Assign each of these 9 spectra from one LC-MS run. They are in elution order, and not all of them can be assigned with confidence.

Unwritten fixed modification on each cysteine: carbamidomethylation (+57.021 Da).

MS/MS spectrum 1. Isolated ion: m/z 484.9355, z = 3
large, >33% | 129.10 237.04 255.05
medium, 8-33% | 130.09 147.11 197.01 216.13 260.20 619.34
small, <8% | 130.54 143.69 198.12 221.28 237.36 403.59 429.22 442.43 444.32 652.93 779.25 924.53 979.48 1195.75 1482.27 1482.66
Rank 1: SKANQQNHTALLK
Conf.: 0.90
Next best: none in contention
Formula: C61H105N21O20 | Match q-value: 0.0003 | From protein: Uncharacterized protein (CHLRE_10g459250v5, A8I0Y2) | Order not fixed by the main ion series: S1-K2, A3-Q5, Q6-T9, A10-L11
Identified fragments: 129.10 = y1-H2O; 130.09 = y1-NH3; 147.11 = y1; 198.12 = b2-H2O; 216.13 = b2; 260.20 = y2; 444.32 = y4; 619.34 = y11(2+); 924.53 = y8

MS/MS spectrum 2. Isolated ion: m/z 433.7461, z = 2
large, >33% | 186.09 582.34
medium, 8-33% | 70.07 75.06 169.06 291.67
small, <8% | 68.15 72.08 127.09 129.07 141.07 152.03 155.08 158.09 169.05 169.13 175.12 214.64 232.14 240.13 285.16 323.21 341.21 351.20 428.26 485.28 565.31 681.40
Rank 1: GQVPGPVGR
Conf.: 0.99
Next best: none in contention
Formula: C37H63N13O11 | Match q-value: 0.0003 | From protein: Large ribosomal subunit protein uL3m (CHLRE_01g022250v5, A0A2K3E681) | Order not fixed by the main ion series: G1-Q2, P6-V7
Identified fragments: 70.07 = imm(P); 72.08 = imm(V); 127.09 = internal PG-CO; 155.08 = internal PG; 158.09 = a2; 169.06 = b2-NH3; 175.12 = y1; 186.09 = b2; 214.64 = y4(2+); 232.14 = y2; 285.16 = b3; 291.67 = y6(2+); 341.21 = y7(2+); 351.20 = internal VPGP; 428.26 = y4; 485.28 = y5; 565.31 = y6-NH3; 582.34 = y6; 681.40 = y7

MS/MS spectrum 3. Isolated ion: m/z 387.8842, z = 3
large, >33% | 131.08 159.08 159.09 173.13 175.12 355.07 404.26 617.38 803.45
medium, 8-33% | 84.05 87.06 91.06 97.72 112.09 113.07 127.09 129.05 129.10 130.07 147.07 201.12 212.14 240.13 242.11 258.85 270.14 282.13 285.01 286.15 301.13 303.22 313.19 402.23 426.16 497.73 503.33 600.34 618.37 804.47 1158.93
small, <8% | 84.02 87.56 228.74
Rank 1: TGTVWNVTKR
Conf.: 0.99
Next best: none in contention
Formula: C51H84N16O15 | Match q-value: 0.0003 | From protein: Ribosomal protein L21 (CHLRE_06g278135v5, A0A2K3DNY1) | Order not fixed by the main ion series: T1-G2, T3-V4
Identified fragments: 87.06 = imm(N); 112.09 = imm(R-NH3); 131.08 = a2; 159.08 = b2; 159.09 = imm(W); 173.13 = internal TV-CO; 175.12 = y1; 201.12 = internal TV; 242.11 = b3-H2O; 286.15 = internal VW; 303.22 = y2; 402.23 = y6(2+); 404.26 = y3; 503.33 = y4; 600.34 = y5-NH3; 617.38 = y5; 803.45 = y6

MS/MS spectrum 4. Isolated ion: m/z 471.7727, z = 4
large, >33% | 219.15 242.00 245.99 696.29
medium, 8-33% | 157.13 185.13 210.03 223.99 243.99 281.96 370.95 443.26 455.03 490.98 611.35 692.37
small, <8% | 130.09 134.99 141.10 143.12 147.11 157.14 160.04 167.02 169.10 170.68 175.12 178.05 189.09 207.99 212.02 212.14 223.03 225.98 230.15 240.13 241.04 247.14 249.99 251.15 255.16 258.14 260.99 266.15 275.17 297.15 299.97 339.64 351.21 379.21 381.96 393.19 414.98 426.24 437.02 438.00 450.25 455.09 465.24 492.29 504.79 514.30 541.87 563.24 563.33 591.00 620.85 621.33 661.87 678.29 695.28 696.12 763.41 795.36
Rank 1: LAAGLHLEAPATKPAPAQK
Conf.: 0.99
Next best: none in contention
Formula: C85H142N24O24 | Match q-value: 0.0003 | From protein: Ribosomal protein L19 (CHLRE_02g075700v5, A8IA18) | Order not fixed by the main ion series: A3-H6, L7-A9, P10-K13, P16-A17
Identified fragments: 130.09 = y1-NH3; 147.11 = y1; 157.13 = a2; 185.13 = b2; 258.14 = y2-NH3; 275.17 = y2; 426.24 = y4-NH3; 443.26 = y4; 504.79 = y10(2+); 514.30 = y5; 563.33 = b6; 591.00 = y18(3+); 611.35 = y6

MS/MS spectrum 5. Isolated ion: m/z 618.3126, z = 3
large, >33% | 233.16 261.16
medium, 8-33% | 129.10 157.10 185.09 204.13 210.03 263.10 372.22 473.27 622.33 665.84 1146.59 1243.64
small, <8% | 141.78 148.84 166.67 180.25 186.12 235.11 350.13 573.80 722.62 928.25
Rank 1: FLFDSPPAAYRDTPAGK
Conf.: 0.90
Next best: none in contention
Formula: C86H125N21O25 | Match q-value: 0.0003 | From protein: Uncharacterized protein (CHLRE_10g428350v5, A0A2K3D9N2) | Order not fixed by the main ion series: F1-L2, F3-D4, P7-D12, P14-A15, G16-K17
Identified fragments: 129.10 = y1-H2O; 157.10 = internal SP-CO; 185.09 = internal SP; 186.12 = y2-H2O; 204.13 = y2; 233.16 = a2; 235.11 = internal AY; 261.16 = b2; 263.10 = internal FD; 350.13 = internal FDS; 372.22 = y4; 473.27 = y5; 573.80 = y11(2+); 622.33 = y12(2+); 665.84 = y13(2+); 1146.59 = y11; 1243.64 = y12

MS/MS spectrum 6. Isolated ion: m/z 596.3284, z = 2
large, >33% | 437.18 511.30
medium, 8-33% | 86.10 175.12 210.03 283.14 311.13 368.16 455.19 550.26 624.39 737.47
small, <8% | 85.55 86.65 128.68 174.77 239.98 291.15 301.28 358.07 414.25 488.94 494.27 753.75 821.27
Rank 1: [-17.0265]-QGAAGSLLPPAAR
Conf.: 0.99
Next best: none in contention
Formula: C52H86N16O16 | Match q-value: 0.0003 | From protein: Uncharacterized protein (CHLRE_16g684950v5, A8IS96) | Order not fixed by the main ion series: Q1-A4, P10-A12
Identified fragments: 86.10 = imm(L/I); 175.12 = y1; 283.14 = a4; 311.13 = b4; 368.16 = b5; 414.25 = y4; 437.18 = b6-H2O; 455.19 = b6; 494.27 = y5-NH3; 511.30 = y5; 550.26 = b7-H2O; 624.39 = y6; 737.47 = y7

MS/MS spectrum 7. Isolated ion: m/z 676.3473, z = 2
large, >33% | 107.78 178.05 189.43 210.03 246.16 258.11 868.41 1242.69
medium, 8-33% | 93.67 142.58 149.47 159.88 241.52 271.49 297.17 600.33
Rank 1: QELLGSYLSDAR
Conf.: 0.90
Next best: none in contention
Formula: C58H94N16O21 | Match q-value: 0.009 | From protein: Uncharacterized protein (CHLRE_03g193550v5, A8IWI1) | Order not fixed by the main ion series: Q1-E2, G5-D10, A11-R12
Identified fragments: 246.16 = y2; 258.11 = b2; 868.41 = y8

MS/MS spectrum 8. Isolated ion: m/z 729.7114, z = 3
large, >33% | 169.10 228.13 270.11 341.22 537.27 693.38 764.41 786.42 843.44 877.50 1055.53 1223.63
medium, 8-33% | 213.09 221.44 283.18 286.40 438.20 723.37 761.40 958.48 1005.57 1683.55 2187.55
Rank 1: AAPAPGDVSVVPAPDGPGVTAWR
Conf.: 0.60
Next best: something else (prob. 0.40)
Identified fragments: 270.11 = internal PGD; 438.20 = internal PAPGD; 537.27 = internal PAPGDV; 786.42 = y7; 843.44 = y8; 958.48 = y9; 1055.53 = y10; 1223.63 = y12
Likely co-fragmented peptide: LNLLQLAPGGHLGR (2+), giving 228.13 = b2; 341.22 = b3; 693.38 = y7; 764.41 = y8; 877.50 = y9; 1005.57 = y10

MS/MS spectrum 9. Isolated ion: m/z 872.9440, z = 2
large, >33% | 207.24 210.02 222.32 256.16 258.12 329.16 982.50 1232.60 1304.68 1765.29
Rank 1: WAALAFATFGPHGPSSK
Conf.: 0.60
Next best: something else (prob. 0.40)
Identified fragments: 256.16 = internal AAL; 258.12 = b2; 329.16 = b3; 1232.60 = y12

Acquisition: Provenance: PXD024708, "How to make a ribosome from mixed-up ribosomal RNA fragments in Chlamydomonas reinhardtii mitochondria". In terms of species, the sample is from Chlamydomonas reinhardtii. Protein digestion was performed with trypsin. Which instrument? Q Exactive.